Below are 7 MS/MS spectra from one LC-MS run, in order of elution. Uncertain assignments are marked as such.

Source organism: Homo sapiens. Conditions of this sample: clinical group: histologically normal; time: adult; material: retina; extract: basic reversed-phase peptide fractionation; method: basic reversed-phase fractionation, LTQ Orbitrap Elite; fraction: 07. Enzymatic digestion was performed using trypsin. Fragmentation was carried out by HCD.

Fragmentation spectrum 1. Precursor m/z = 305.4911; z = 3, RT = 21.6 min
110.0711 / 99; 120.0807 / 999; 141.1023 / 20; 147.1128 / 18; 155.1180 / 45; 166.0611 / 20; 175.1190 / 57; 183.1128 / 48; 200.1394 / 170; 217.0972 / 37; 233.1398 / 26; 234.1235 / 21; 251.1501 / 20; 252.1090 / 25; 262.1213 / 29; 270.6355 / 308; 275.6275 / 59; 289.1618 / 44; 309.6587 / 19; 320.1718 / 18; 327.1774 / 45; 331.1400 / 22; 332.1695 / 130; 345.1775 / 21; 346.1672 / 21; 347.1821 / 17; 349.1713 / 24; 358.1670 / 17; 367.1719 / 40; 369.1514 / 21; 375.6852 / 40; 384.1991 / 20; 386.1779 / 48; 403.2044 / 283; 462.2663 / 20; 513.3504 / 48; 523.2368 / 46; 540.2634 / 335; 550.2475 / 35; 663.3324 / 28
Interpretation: FNIHNNR (near certain)
Protein match: Zinc finger RNA-binding protein (ZFR, Q96KR1); Location: 1042-1048
Fragment assignments:
ion	m/z
y1	175.12
y2	289.16
y3	403.20
y4	540.26
y4^2	270.64
y5^2	327.18
y6^2	384.20
b2	262.12
y3-NH3	386.18
y4-NH3	523.24
y6-NH3^2	375.69
a2	234.12
int IH	251.15
int HN	252.11
immonium H	110.07
immonium F	120.08

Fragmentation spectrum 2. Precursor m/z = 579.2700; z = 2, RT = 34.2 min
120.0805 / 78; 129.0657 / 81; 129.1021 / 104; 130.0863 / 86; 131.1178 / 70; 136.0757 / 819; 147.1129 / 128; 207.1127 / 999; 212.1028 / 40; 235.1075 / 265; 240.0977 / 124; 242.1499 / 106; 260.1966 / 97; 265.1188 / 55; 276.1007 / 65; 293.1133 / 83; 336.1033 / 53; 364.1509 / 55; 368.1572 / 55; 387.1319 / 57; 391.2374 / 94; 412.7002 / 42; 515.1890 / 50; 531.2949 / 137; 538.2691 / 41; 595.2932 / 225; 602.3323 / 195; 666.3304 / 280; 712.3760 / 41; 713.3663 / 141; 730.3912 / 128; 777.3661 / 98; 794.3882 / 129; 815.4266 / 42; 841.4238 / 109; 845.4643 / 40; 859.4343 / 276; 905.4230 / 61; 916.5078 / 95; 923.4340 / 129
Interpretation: AYEQAGM[Oxidation]MLK (very likely); or AYEQAGMM[Oxidation]LK (long shot)
The peaks do not settle the modification site.
Protein match: Gamma-soluble NSF attachment protein (NAPG, Q99747); Location: 77-86
Fragment assignments, assuming the first:
ion	m/z
y1	147.11
y2	260.20
y3	391.24
y4	538.27
y5	595.29
y6	666.33
y7	794.39
y8	923.43
b2	235.11
b3	364.15
y1-H2O	129.10
y1-NH3	130.09
y5-CH4SO	531.29
y6-CH4SO	602.33
y7-CH4SO	730.39
y7-NH3	777.37
y8-CH4SO	859.43
y8-H2O	905.42
a2	207.11
int AG	129.07
int YE-CO	265.12
int AGM[Oxidation]	276.10
int YE	293.11
int GM[Oxidation]M	336.10
immonium Y	136.08

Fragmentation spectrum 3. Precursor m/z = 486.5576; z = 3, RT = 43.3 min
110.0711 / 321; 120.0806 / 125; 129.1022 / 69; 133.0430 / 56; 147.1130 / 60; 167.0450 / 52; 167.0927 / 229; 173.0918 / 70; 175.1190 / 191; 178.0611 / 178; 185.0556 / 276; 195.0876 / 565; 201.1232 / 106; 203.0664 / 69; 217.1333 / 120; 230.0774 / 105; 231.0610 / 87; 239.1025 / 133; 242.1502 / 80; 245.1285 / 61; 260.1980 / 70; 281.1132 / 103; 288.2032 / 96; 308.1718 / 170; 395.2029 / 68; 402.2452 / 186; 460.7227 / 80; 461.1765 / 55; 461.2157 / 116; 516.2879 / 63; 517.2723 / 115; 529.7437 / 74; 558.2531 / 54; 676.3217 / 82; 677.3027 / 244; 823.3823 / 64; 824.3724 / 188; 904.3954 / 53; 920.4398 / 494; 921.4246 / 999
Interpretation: NDLGHPFC[Carbamidomethyl]N[Deamidated]NLR (very likely)
Protein match: Glycogen debranching enzyme (AGL, P35573); Location: 950-961
Fragment assignments:
ion	m/z
y1	175.12
y2	288.20
y3	402.25
y4	517.27
y5	677.30
y6	824.37
y7	921.42
y7^2	461.22
y8^2	529.74
y9^2	558.25
b2	230.08
y7-NH3	904.40
int GH-CO	167.09
int GH	195.09
int PF-CO	217.13
int PF	245.13
int LGH	308.17
immonium H	110.07
immonium F	120.08
immonium C(cam)	133.04

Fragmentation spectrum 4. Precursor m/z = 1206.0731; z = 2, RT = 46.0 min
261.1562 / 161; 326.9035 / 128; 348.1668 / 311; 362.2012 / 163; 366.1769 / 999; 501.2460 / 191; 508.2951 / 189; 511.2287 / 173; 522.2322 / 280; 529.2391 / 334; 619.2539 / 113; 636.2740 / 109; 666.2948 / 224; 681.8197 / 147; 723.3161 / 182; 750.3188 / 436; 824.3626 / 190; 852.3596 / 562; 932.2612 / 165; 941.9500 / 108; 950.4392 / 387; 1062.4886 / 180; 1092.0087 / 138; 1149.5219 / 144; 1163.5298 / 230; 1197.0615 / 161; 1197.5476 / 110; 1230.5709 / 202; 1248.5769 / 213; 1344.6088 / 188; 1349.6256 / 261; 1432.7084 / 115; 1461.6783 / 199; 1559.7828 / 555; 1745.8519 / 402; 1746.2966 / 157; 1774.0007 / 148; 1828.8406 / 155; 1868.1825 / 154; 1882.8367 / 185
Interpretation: EVHYHGEPISVNVSINNC[Carbamidomethyl]TNK (near certain)
Protein match: Arrestin-C (ARR3, P36575); Location: 203-223
Fragment assignments:
ion	m/z
y2	261.16
y3	362.20
y4	522.23
y5	636.27
y6	750.32
y8	950.44
y10	1163.53
y12	1349.63
y14	1559.78
y16	1745.85
y17^2	941.95
y19^2	1092.01
b3	366.18
b4	529.24
b5	666.29
b6	723.32
b7	852.36
b9	1062.49
b10	1149.52
b11	1248.58
b12^2	681.82
b13	1461.68
y5-NH3	619.25
b3-H2O	348.17
b4-H2O	511.23
b11-H2O	1230.57
b12-H2O	1344.61
a4	501.25
a7	824.36
prec-H2O^2	1197.06
prec-NH3^2	1197.55

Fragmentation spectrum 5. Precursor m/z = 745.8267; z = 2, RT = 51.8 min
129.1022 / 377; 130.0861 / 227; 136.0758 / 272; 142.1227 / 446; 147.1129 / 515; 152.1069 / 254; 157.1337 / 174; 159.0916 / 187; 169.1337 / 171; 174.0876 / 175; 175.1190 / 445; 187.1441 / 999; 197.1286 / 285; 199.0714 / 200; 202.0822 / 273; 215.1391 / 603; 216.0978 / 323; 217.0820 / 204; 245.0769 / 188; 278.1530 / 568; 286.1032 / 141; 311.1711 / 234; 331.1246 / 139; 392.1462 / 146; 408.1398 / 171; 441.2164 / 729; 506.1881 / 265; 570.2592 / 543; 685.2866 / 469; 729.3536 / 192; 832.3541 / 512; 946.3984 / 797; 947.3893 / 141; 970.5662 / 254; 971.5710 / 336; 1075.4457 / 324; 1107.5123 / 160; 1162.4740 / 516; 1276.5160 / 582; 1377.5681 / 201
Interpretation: LTNSQ[Deamidated]NFDEYMK (likely); or LTNSQN[Deamidated]FDEYMK (long shot)
The peaks do not settle the modification site.
Protein match: Fatty acid-binding protein, brain (FABP7, O15540); Location: 11-22
Fragment assignments, assuming the first:
ion	m/z
y1	147.11
y2	278.15
y3	441.22
y4	570.26
y5	685.29
y6	832.35
y7	946.40
y8	1075.45
y9	1162.47
y10	1276.52
y11	1377.57
b2	215.14
y1-H2O	129.10
y1-NH3	130.09
b2-H2O	197.13
b3-H2O	311.17
a2	187.14
int NS-CO	174.09
int SQ[Deamidated]-H2O	199.07
int NS	202.08
int TN	216.10
int SQ[Deamidated]	217.08
int DE	245.08
int NSQ[Deamidated]	331.12
int FDE	392.15
int DEY	408.14
int Q[Deamidated]NFD	506.19
immonium Y	136.08

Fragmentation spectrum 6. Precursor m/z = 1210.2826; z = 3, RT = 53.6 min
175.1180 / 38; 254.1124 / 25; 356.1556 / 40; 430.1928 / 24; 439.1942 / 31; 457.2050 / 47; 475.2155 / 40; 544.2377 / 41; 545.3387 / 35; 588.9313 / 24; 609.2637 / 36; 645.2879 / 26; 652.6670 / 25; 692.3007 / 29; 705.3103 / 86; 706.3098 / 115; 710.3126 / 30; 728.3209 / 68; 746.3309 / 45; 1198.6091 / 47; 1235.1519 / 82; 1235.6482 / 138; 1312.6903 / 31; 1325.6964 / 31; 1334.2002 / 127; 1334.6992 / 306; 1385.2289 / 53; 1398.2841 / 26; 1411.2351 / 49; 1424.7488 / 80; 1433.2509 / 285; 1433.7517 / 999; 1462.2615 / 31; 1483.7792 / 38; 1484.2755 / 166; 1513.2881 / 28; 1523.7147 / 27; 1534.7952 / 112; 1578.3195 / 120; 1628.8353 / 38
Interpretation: GGASTTSTTPTPTPSSTSTSRPVPTAQLSPTEISAVR (toss-up)
Fragment assignments:
ion	m/z
y1	175.12
y5	545.34
y24^2	1235.15
y26^2	1334.20
y28^2	1433.25
y29^2	1483.78
b6	475.22
y26-NH3^2	1325.70
y28-NH3^2	1424.75
b5-H2O	356.16
b6-H2O	457.21
b7-H2O	544.24
b8-H2O	645.29
b9-H2O	746.33
y24^2+i	1235.65
y26^2+i	1334.70

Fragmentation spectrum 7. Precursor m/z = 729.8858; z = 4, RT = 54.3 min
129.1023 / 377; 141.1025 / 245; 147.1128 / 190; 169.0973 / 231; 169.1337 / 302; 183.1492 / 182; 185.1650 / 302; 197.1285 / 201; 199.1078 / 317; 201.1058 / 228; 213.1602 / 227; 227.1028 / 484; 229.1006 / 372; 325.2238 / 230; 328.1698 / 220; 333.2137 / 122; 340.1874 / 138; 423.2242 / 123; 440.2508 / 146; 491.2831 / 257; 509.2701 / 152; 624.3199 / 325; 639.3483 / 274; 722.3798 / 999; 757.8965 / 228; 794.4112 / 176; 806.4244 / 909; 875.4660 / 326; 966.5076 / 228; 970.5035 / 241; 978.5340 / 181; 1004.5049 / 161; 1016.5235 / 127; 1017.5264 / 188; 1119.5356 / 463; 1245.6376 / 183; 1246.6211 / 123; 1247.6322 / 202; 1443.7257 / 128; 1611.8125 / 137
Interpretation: IPEPVKN[Deamidated]QAPMVPAPVKDEGPMVSASVK (toss-up); or IPEPVKNQ[Deamidated]APMVPAPVKDEGPMVSASVK (long shot)
The peaks do not settle the modification site.
Protein match: Microtubule-associated protein 6 (MAP6, Q96JE9); Location: 566-593
Fragment assignments, assuming the first:
ion	m/z
y1	147.11
y3	333.21
y5	491.28
y9	875.47
y10	1004.50
y11	1119.54
y12	1247.63
y12^2	624.32
y14^2	722.38
y15^2	757.90
y16^2	806.42
y23^3	794.41
b3	340.19
b9	978.53
y1-H2O	129.10
a2	183.15
int AP-CO	141.10
int AP	169.10
int PV-CO	169.13
int PV	197.13
int PE-CO	199.11
int PM-CO	201.11
int PE	227.10
int PM	229.10
int PVK	325.22
int PMV	328.17
int PEPV	423.22
int PVKN[Deamidated]	440.25
int PVKN[Deamidated]QA	639.35